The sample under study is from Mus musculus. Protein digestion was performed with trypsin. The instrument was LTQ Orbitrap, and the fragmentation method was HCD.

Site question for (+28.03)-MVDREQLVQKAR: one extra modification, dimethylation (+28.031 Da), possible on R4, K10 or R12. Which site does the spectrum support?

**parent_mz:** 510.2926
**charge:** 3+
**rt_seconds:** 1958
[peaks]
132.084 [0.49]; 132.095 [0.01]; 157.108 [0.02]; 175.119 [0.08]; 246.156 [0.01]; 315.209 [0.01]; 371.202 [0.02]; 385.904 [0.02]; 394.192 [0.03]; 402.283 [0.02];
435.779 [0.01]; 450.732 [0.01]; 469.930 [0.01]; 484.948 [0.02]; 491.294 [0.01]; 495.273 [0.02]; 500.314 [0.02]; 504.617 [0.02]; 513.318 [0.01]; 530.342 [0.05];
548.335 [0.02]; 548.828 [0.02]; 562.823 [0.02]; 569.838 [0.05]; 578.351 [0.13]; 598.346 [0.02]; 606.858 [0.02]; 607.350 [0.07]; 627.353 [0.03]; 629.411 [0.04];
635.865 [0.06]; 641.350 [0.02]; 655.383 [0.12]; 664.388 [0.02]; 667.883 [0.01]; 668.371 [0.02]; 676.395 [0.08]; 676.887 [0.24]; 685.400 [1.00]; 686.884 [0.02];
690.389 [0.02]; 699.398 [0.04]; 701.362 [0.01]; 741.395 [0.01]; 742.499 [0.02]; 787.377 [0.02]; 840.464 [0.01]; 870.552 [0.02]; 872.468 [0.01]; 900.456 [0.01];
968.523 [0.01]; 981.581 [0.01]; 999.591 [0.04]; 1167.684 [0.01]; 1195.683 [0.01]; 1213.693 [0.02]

The site is K10: (+28.03)-MVDREQLVQK(+28.03)AR. The site that agrees with y(1) at 175.119 and y(2) at 246.156 is K10 and not R12. The observation of y(4) at 530.342, y(5) at 629.411 and y(8) at 999.591 is consistent with K10 and inconsistent with R4.

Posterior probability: 0.90
Explained peaks:
m/z 132.084: a(1)
m/z 157.108: y(1)-18
m/z 175.119: y(1)
m/z 246.156: y(2)
m/z 315.209: y(5)(2+)
m/z 371.202: int. VDR
m/z 385.904: y(9)(3+)
m/z 394.192: b(6)(2+)
m/z 402.283: y(3)
m/z 435.779: y(7)(2+)
m/z 450.732: b(7)(2+)
m/z 491.294: y(8)-18(2+)
m/z 504.617: precursor-17(3+)
m/z 513.318: y(4)-17
m/z 530.342: y(4)
m/z 569.838: y(9)-17(2+)
m/z 578.351: y(9)(2+)
m/z 627.353: y(10)-17(2+)
m/z 629.411: y(5)
m/z 635.865: y(10)(2+)
m/z 676.395: y(11)-18(2+)
m/z 676.887: y(11)-17(2+)
m/z 685.400: y(11)(2+)
m/z 742.499: y(6)
m/z 787.377: b(6)
m/z 870.552: y(7)
m/z 872.468: a(7)
m/z 900.456: b(7)
m/z 981.581: y(8)-18
m/z 999.591: y(8)